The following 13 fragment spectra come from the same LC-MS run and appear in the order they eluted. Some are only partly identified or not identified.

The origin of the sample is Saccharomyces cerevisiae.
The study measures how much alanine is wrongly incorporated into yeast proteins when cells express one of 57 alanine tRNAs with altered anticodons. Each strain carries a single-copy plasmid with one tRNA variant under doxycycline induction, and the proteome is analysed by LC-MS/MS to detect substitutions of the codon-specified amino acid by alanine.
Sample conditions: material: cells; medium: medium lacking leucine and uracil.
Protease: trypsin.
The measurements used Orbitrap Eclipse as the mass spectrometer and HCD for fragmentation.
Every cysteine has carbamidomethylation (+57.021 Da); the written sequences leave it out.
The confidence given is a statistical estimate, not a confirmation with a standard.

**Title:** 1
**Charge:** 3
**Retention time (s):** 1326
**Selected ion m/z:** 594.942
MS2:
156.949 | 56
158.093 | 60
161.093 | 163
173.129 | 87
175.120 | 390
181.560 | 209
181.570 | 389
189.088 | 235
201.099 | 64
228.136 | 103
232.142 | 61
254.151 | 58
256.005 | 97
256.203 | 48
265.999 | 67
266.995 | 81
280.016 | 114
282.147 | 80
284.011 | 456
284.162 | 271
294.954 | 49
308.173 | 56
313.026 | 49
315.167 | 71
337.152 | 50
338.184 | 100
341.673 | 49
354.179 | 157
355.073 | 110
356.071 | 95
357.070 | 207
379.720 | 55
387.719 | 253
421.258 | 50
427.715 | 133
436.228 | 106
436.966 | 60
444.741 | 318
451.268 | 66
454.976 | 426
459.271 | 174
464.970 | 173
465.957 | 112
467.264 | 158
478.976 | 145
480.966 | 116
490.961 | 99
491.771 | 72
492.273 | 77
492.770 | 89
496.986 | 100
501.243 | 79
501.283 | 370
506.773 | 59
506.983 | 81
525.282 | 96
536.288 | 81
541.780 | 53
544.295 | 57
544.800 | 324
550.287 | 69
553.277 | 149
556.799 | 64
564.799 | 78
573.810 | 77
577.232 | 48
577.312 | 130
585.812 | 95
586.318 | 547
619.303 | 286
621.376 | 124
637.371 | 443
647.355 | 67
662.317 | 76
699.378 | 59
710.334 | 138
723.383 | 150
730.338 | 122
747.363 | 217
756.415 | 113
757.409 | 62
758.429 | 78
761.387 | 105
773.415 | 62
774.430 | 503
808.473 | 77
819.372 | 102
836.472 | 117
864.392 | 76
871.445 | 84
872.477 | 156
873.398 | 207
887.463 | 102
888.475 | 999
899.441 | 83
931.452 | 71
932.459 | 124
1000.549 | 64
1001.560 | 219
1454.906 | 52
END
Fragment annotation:
ion	m/z
y1-NH3+	158.093
y1+	175.120
y2+	232.142
a2+	256.203
b4-H2O++	282.147
b3+	421.258
y4+	459.271
y5+	619.303
b5+	710.334
y6-NH3+	730.338
y6+	747.363
b6+	873.398
Proposed sequence: IK(ac)HCEYYQCGK(ac)GR (weak)

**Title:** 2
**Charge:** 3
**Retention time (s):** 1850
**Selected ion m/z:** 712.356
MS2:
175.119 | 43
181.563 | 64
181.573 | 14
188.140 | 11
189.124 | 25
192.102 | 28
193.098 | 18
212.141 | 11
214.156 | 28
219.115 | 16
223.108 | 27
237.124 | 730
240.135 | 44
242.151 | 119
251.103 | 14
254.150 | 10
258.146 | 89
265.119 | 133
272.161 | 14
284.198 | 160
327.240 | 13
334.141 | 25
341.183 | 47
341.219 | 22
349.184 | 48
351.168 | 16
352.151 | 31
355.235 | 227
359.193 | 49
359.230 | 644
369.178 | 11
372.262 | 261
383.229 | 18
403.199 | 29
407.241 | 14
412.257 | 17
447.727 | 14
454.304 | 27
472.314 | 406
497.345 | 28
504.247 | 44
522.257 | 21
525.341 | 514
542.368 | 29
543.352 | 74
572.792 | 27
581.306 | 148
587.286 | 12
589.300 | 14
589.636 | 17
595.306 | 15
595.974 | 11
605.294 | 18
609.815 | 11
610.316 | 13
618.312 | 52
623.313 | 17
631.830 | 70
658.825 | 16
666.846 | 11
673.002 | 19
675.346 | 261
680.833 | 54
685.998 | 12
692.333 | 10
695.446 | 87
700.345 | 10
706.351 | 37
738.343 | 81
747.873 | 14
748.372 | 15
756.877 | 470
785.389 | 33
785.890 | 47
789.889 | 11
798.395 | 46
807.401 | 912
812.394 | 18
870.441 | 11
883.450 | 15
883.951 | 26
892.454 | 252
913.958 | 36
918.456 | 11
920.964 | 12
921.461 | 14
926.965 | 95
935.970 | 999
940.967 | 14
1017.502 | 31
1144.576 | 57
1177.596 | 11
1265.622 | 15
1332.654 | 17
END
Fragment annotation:
ion	m/z
y1+	175.119
int(YS-CO)	223.108
a2+	237.124
int(SK(ac)-H2O)	240.135
int(YS)	251.103
int(K(ac)T-H2O)	254.150
int(SK(ac))	258.146
b2+	265.119
int(K(ac)T)	272.161
b3-H2O+	334.141
int(SK(ac)T-H2O)	341.183
y3+	349.184
b3+	352.151
int(SK(ac)T)	359.193
y7++	447.727
b4-H2O+	504.247
b4+	522.257
y9-NH3++	572.792
y9++	581.306
y14+++	595.306
b5-H2O+	605.294
y10++	631.830
y11++	675.346
parent-H2O+++	706.351
y6+	738.343
y12++	756.877
y13-H2O++	798.395
y13++	807.401
y14-H2O++	883.450
y14-H2O++ 13C	883.951
y14++	892.454
y15-H2O++	926.965
y15++	935.970
y16++	1017.502
y9-NH3+	1144.576
y11-NH3+	1332.654
Proposed sequence: TYSK(ac)TYSTPK(ac)RPYESSR (strong)

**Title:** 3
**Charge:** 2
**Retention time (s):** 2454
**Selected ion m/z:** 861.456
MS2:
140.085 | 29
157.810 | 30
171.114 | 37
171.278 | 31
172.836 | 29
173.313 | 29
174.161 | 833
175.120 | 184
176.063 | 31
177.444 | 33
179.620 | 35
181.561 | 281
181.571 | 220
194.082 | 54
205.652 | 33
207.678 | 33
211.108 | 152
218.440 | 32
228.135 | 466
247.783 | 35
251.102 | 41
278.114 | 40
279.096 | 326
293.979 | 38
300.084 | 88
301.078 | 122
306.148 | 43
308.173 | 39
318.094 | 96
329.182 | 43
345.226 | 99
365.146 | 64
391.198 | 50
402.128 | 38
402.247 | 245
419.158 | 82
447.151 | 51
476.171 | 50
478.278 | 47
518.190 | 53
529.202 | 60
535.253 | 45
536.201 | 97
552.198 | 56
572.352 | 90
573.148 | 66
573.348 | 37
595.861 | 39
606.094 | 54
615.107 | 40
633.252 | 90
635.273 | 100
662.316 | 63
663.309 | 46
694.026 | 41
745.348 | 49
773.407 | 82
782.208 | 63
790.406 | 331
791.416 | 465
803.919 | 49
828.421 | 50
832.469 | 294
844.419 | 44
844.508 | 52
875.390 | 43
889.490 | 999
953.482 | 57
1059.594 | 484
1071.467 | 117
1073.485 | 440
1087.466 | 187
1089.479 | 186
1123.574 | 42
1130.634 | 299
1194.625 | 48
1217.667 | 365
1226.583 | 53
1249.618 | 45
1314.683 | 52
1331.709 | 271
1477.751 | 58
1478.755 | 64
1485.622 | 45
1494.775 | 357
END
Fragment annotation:
ion	m/z
int(GL)	171.114
y1+	175.120
b2-NH3+	211.108
b2+	228.135
int(YN)	278.114
int(SAK(ac))	329.182
y3+	345.226
int(YNS)	365.146
b3+	391.198
y4+	402.247
y5+	572.352
b6+	663.309
y7+	832.469
y8+	889.490
y9+	1059.594
y10+	1130.634
y11+	1217.667
y12-NH3+	1314.683
y12+	1331.709
y13-NH3+	1477.751
y13-NH3+ 13C	1478.755
y13+	1494.775
Proposed sequence: VQYNSAK(ac)GPYK(ac)GGLR (strong)

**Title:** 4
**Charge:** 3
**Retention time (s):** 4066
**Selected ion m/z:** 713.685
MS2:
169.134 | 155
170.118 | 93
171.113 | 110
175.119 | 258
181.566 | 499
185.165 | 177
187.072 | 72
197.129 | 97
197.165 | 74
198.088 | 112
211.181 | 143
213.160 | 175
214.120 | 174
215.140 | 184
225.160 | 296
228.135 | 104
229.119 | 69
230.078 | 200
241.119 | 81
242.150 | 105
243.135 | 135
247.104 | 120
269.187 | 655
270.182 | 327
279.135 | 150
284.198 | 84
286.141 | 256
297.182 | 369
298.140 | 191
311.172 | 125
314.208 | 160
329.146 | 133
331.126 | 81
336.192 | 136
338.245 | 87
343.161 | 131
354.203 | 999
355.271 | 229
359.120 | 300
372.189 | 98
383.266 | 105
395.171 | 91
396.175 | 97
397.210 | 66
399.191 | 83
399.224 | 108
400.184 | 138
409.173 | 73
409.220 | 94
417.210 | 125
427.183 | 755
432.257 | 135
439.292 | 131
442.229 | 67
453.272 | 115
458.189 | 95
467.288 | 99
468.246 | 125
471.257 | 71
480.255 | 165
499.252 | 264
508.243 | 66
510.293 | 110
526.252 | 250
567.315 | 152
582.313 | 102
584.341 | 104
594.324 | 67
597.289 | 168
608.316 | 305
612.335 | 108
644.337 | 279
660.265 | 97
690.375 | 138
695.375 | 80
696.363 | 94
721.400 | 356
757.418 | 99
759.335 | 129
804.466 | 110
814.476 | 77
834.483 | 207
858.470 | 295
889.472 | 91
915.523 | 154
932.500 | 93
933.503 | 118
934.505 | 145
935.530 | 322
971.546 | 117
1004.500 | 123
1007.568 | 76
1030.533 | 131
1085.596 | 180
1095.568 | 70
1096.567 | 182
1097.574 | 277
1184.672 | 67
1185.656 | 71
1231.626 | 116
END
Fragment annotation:
ion	m/z
y1+	175.119
b2+	214.120
b3+	329.146
y3+	409.220
b4+	458.189
y4+	480.255
y5+	608.316
y6+	721.400
b6+	759.335
y7+	834.483
y8+	935.530
Proposed sequence: VNDEMK(ac)VNCATLLQAAYR as its M+1 isotope (moderate); alternatively VNDEMK(ac)VN(deam)CATLLQAAYR (very weak)
Deamidation and a 13C precursor both add about 1 Da.

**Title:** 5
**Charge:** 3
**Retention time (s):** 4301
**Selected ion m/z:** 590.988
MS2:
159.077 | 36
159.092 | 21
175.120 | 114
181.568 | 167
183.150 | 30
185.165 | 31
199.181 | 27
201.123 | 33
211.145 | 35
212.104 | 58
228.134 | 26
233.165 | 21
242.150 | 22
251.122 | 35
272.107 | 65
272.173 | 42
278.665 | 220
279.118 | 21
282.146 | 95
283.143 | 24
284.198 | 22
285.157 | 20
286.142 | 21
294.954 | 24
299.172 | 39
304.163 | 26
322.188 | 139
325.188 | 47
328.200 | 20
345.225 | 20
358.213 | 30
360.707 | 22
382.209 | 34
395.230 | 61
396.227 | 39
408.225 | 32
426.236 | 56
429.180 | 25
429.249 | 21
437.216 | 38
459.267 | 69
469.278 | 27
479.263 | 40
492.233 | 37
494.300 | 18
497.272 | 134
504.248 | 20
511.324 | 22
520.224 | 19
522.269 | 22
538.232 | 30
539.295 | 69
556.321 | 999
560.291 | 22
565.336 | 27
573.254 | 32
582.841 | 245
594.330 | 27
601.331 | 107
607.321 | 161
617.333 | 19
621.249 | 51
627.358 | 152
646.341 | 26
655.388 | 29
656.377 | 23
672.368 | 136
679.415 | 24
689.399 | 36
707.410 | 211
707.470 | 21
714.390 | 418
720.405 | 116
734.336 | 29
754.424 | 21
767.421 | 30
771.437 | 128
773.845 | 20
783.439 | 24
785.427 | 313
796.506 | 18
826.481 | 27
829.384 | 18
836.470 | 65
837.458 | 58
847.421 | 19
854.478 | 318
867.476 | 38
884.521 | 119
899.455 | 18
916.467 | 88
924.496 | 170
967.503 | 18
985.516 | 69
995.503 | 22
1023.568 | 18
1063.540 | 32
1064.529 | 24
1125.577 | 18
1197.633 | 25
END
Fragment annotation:
ion	m/z
int(AS)	159.077
y1+	175.120
int(PL-CO)	183.150
int(PL)	211.145
int(PN)	212.104
int(NL)	228.134
int(FM-CO)	251.122
y4++	278.665
int(FM)	279.118
b3+	283.143
int(NK(ac))	285.157
int(PNL)	325.188
y2-NH3+	328.200
y2+	345.225
int(PLF)	358.213
int(PNK(ac))	382.209
b4+	396.227
int(PNLT)	426.236
y3+	459.267
a5+	469.278
b5-H2O+	479.263
b5+	497.272
y4-NH3+	539.295
y4+	556.321
int(PLFMA)	560.291
b6+	594.330
y5+	627.358
a7+	679.415
b7-H2O+	689.399
b7+	707.410
y6+	714.390
y7-H2O+	767.421
y7+	785.427
a8+	826.481
b8-H2O+	836.470
b8-NH3+	837.458
b8+	854.478
y8+	916.467
b9-H2O+	967.503
b9+	985.516
y9+	1063.540
b11-H2O+	1125.577
Proposed sequence: APNLTPLFMASAPNK(ac)R as its M+1 isotope (very strong)

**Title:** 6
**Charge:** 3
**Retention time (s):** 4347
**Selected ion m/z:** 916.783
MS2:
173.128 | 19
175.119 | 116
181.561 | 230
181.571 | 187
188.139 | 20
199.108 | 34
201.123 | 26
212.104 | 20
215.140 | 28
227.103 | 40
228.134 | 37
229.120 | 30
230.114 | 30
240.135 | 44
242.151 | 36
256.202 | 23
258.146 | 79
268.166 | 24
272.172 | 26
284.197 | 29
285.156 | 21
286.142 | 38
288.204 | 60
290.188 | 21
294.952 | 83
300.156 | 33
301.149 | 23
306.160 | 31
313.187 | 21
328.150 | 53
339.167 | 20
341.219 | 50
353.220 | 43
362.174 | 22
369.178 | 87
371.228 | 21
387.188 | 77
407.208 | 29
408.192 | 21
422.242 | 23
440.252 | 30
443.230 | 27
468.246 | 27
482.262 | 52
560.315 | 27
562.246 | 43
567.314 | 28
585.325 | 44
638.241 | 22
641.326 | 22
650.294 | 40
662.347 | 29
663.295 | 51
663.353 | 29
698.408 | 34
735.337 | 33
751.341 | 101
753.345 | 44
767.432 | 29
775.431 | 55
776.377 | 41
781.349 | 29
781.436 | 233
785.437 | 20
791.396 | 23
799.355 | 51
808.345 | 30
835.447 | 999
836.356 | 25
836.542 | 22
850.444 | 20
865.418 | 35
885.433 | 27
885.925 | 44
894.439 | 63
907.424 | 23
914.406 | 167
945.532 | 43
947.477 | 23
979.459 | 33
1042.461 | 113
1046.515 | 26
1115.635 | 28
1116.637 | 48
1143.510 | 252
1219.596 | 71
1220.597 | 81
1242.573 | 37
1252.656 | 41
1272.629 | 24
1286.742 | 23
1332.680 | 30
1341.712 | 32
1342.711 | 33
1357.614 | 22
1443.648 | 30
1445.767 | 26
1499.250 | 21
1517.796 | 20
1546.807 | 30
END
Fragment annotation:
ion	m/z
y1+	175.119
a2+	201.123
b2+	229.120
int(SNV)	301.149
y2+	306.160
int(SK(ac)L-H2O)	353.220
int(SK(ac)L)	371.228
y3+	407.208
b5-H2O+	567.314
b5+	585.325
y5+	650.294
b6+	698.408
y6+	751.341
b7-H2O+	767.432
b7+	785.437
y7+	914.406
y8+	1042.461
y9+	1143.510
y10+	1242.573
y12+	1443.648
Proposed sequence: IDVSK(ac)LSLQYDSNVTQYTNETMR as its M+1 isotope (very strong)

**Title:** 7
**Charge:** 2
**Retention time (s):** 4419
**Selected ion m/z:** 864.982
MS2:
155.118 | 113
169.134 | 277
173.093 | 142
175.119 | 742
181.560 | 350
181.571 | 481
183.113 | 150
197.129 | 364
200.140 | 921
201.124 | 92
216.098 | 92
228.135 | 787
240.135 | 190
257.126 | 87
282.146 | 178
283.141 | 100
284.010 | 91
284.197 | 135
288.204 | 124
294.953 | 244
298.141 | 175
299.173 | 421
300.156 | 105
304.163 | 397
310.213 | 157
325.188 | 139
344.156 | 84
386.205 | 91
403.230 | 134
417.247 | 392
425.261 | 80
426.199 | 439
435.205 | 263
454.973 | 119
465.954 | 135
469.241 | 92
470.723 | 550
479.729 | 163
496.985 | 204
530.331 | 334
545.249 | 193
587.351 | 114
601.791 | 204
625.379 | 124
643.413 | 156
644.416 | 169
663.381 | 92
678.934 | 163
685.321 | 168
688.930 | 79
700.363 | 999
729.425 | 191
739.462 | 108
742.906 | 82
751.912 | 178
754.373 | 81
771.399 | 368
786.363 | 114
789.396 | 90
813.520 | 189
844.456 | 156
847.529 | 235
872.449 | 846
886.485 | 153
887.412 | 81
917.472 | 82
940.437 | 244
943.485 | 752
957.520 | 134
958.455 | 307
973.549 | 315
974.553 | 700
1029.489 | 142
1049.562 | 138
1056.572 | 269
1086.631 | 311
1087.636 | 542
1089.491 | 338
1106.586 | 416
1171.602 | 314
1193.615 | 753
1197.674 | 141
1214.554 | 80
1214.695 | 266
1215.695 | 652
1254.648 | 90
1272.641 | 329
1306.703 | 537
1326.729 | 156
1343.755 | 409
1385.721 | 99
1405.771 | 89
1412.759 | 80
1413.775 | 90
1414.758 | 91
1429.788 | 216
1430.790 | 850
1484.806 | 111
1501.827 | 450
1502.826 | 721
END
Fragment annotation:
ion	m/z
y1+	175.119
a2+	200.140
b2+	228.135
b3-NH3+	282.146
b3+	299.173
y2+	304.163
int(SQQ)	344.156
b4+	386.205
y3+	417.247
y4+	530.331
y5+	643.413
y5+ 13C	644.416
y6+	813.520
y7+	973.549
y7+ 13C	974.553
y8+	1086.631
y8+ 13C	1087.636
y9-NH3+	1197.674
y9+	1214.695
y9+ 13C	1215.695
y11-NH3+	1412.759
y11+	1429.788
y11+ 13C	1430.790
Proposed sequence: NLASQQLCK(ac)LLIER as its M+1 isotope (strong)

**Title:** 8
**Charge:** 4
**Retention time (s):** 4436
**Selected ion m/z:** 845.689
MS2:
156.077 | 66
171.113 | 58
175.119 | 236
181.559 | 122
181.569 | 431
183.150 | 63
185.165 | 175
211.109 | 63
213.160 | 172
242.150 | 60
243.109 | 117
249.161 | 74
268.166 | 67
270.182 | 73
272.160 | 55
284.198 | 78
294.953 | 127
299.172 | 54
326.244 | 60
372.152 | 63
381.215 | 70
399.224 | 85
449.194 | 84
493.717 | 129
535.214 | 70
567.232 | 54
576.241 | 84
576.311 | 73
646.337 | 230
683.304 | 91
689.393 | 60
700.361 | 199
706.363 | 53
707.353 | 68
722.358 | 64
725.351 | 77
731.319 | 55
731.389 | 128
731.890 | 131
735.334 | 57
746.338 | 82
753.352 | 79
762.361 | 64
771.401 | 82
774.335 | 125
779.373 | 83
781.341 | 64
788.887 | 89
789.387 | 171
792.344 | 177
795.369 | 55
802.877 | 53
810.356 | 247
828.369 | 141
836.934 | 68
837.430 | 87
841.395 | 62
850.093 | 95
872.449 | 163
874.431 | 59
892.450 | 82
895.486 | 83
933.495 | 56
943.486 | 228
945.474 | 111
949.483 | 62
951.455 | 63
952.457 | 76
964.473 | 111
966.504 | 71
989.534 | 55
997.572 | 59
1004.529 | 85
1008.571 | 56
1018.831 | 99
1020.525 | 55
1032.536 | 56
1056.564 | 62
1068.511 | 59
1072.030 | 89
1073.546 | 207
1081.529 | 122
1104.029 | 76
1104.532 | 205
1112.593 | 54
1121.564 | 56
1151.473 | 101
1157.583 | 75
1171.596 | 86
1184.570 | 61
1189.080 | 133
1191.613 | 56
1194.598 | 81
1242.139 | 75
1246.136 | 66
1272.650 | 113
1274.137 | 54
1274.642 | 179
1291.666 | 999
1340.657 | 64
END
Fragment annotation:
ion	m/z
y1+	175.119
a2+	185.165
b2+	213.160
b3+	326.244
y8+	945.474
y18++	1068.511
y19-CH4SO++	1072.030
y19++	1104.029
y19++ 13C	1104.532
y21++	1189.080
y23-CH4SO++	1242.139
b25++	1246.136
y23++	1274.137
y23++ 13C	1274.642
Proposed sequence: VLIYGAGSAGLGIADQIVNHM(ox)VTHGVDK(ac)EEAR as its M+1 isotope (strong)

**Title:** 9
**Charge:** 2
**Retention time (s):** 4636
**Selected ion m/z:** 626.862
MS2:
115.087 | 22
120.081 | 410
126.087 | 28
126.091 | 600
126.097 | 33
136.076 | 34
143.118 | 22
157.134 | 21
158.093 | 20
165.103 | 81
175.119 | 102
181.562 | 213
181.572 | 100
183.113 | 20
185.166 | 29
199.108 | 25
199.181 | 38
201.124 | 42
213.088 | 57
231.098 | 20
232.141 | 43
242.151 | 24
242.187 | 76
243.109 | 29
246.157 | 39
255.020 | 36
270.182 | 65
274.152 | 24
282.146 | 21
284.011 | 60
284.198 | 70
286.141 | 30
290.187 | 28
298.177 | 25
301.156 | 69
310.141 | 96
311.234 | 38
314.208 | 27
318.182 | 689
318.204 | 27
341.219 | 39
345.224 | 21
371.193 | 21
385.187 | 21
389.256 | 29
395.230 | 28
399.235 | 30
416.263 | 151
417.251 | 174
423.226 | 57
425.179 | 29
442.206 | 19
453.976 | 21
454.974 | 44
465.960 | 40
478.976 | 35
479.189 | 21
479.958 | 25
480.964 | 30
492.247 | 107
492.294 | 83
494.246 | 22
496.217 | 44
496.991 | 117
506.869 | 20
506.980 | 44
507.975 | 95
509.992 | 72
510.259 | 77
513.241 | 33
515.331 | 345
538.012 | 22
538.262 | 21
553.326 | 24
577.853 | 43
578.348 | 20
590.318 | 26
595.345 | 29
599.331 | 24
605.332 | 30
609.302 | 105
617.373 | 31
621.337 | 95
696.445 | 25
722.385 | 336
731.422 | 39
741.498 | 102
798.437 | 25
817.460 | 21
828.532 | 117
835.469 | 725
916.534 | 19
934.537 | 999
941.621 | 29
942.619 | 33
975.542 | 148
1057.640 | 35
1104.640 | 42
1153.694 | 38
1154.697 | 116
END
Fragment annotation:
ion	m/z
imm. F	120.081
imm. K(ac)-NH3	126.091
imm. K(ac)	143.118
y1-NH3+	158.093
y1+	175.119
int(TE-H2O)	213.088
int(TE)	231.098
y2+	232.141
int(K(ac)V-CO)	242.187
int(K(ac)V)	270.182
a2+	290.187
b2-NH3+	301.156
int(VIT)	314.208
b2+	318.182
y3+	345.224
a3+	389.256
b3-H2O+	399.235
b3+	417.251
y4+	492.294
y5+	621.337
y6+	722.385
y7-H2O+	817.460
y7+	835.469
y8-H2O+	916.534
y8+	934.537
y9+	1104.640
Proposed sequence: FK(ac)VITEFLGR as its M+1 isotope (very strong)

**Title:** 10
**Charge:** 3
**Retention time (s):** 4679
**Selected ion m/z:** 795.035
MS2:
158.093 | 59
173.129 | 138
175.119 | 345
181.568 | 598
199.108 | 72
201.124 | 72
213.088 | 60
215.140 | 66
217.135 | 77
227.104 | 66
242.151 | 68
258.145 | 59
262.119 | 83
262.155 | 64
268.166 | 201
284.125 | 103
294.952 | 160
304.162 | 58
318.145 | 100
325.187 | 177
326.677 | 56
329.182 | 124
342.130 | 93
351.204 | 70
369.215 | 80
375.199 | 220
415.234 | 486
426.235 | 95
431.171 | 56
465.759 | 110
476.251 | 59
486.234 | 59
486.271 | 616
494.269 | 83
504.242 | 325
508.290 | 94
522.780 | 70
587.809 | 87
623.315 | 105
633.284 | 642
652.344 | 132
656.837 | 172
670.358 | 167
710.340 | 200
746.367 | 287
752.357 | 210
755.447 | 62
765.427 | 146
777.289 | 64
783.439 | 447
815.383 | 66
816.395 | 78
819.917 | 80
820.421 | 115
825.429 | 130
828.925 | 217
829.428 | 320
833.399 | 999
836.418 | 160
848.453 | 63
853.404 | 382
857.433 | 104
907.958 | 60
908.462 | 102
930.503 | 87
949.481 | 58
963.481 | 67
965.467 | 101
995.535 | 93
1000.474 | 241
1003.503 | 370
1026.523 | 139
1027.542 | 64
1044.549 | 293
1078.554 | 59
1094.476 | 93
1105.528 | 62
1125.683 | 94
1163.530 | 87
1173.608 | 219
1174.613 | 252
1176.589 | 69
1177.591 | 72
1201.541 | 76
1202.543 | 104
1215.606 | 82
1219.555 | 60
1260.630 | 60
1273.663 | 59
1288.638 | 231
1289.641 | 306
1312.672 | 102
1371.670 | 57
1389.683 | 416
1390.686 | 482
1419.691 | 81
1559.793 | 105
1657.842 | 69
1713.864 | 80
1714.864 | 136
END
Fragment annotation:
ion	m/z
y1-NH3+	158.093
y1+	175.119
y3+	508.290
y4+	623.315
b5+	710.340
y5+	752.357
y6+	853.404
y7+	1000.474
y8+	1163.530
b10-H2O+	1201.541
b10-H2O+ 13C	1202.543
b10+	1219.555
Proposed sequence: WSHWLSSYATYFTEDYK(ac)R as its M+1 isotope (strong)

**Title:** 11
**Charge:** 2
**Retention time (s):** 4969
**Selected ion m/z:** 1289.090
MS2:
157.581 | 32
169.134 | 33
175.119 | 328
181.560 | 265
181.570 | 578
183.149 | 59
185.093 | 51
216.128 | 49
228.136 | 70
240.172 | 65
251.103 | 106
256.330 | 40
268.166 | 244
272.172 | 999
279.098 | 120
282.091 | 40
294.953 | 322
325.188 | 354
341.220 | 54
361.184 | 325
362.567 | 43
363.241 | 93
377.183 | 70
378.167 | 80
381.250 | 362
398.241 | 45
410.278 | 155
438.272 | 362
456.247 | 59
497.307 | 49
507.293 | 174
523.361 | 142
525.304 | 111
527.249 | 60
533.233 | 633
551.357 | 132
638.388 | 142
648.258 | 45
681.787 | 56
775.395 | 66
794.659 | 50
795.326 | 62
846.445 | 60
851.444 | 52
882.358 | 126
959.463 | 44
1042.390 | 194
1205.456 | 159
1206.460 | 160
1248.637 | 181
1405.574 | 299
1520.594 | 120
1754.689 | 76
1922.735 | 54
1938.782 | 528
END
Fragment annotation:
ion	m/z
y1+	175.119
a2+	183.149
int(SP)	185.093
int(K(ac)G)	228.136
int(PK(ac)-CO)	240.172
int(PK(ac))	268.166
int(PK(ac)G)	325.188
int(K(ac)GL)	341.220
y3+	361.184
b3-H2O+	363.241
b3+	381.250
a4+	410.278
b4+	438.272
a5+	523.361
int(PK(ac)GLS)	525.304
y5+	533.233
b5+	551.357
b6+	638.388
y6+	648.258
y7+	795.326
y8+	882.358
y9+	1042.390
y10+	1205.456
y10+ 13C	1206.460
y12+	1405.574
y13+	1520.594
y15+	1754.689
y17+	1938.782
Proposed sequence: LPK(ac)GLSPSSFDSLYCSFDGDADR as its M+1 isotope (very strong)

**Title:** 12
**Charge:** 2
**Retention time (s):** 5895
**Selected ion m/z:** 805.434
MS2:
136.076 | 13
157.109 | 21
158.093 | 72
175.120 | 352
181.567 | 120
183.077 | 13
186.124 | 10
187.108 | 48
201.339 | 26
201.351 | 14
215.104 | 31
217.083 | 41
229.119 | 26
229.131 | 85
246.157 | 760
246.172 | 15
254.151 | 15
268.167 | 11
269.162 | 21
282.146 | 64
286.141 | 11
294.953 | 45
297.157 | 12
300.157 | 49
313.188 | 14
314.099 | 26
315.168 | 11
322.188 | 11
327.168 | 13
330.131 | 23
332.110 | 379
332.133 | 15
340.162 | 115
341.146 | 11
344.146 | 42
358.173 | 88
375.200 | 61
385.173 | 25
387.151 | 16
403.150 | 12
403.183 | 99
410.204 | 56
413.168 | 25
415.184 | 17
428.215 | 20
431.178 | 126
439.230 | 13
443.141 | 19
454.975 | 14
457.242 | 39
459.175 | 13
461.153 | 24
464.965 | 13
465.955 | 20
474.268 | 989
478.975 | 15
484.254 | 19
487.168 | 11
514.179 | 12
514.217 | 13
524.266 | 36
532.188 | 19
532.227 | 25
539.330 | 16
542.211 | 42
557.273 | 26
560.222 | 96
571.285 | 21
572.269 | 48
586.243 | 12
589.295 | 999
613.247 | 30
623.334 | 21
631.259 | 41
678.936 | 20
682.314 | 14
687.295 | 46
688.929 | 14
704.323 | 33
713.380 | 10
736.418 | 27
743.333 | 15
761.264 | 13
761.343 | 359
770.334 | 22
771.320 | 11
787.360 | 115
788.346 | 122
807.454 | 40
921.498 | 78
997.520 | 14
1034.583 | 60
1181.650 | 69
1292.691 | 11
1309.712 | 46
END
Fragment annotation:
ion	m/z
y1-H2O+	157.109
y1-NH3+	158.093
y1+	175.120
b2-H2O+	282.146
b2+	300.157
y2+	322.188
b3-H2O+	410.204
b3+	428.215
y4+	524.266
b4-H2O+	557.273
y5+	623.334
y6+	736.418
y7+	807.454
y8+	921.498
y9+	1034.583
y10+	1181.650
y11-NH3+	1292.691
y11+	1309.712
Proposed sequence: EK(ac)QFLNALVMAFR as its M+1 isotope (very strong)

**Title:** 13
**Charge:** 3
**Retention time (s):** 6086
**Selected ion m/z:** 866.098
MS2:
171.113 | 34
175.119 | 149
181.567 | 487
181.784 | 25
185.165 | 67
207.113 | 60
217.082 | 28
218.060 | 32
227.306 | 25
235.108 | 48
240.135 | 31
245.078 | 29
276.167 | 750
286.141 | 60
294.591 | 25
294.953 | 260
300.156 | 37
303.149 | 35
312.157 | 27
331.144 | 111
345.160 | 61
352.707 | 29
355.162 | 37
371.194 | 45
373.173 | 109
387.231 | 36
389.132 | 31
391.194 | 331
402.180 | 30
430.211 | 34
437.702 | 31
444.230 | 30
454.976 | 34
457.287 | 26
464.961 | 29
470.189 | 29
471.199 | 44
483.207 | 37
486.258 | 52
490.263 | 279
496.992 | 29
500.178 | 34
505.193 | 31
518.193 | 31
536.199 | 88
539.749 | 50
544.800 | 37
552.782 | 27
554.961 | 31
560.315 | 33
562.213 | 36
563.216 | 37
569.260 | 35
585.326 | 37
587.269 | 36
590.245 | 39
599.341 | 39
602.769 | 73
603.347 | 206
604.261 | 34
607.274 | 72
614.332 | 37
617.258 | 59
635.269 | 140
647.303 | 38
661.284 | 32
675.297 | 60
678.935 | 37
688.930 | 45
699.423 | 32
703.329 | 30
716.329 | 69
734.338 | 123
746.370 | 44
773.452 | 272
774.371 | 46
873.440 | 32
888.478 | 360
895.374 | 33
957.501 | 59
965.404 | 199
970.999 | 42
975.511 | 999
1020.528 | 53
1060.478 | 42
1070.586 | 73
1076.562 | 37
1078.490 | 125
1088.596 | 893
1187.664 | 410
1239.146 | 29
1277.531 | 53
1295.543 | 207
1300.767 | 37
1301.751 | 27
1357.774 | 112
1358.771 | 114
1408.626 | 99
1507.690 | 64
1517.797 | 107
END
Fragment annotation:
ion	m/z
int(GL)	171.113
y1+	175.119
a2+	207.113
int(SE)	217.082
int(CG)	218.060
b2+	235.108
y2+	276.167
int(DK(ac))	286.141
int(VCA)	331.144
int(CAL)	345.160
int(SDK(ac)-H2O)	355.162
int(GDVV)	371.194
int(SDK(ac))	373.173
y6++	387.231
int(SEGD)	389.132
y3+	391.194
int(ALCG)	402.180
int(VVCA)	430.211
int(VCAL)	444.230
int(LSDK(ac))	486.258
y4+	490.263
int(CALC)	505.193
b5-H2O+	518.193
b5+	536.199
y9++	544.800
y5+	603.347
a6+	607.274
b6-H2O+	617.258
b6+	635.269
b7-H2O+	716.329
b7+	734.338
y6+	773.452
y7+	888.478
y8-H2O+	957.501
b9+	965.404
y8+	975.511
b10-H2O+	1060.478
y9-H2O+	1070.586
b10+	1078.490
y9+	1088.596
y10+	1187.664
b12-H2O+	1277.531
b12+	1295.543
y12+	1357.774
y12+ 13C	1358.771
b13+	1408.626
b14+	1507.690
y13+	1517.797
Proposed sequence: FSEGDVVCALCGLVLSDK(ac)LVDTR as its M+1 isotope (strong)